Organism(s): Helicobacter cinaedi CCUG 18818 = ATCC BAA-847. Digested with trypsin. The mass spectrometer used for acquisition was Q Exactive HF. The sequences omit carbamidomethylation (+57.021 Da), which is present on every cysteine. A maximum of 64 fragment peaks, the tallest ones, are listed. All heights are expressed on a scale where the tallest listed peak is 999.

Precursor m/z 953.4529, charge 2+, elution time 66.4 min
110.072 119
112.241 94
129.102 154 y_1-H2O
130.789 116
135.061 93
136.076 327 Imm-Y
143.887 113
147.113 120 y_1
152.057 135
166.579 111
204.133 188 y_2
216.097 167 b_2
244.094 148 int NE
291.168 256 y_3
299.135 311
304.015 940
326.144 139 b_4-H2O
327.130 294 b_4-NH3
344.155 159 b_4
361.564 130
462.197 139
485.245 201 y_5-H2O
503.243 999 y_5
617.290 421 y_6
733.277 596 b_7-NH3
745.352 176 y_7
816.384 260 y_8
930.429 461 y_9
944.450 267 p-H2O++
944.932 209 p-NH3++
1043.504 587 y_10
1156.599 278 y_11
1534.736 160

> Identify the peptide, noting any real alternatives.
QSGAYNEIINAQNPDSGK
How sure: 99%
Alternatives: none close

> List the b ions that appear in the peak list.
b2 and b4.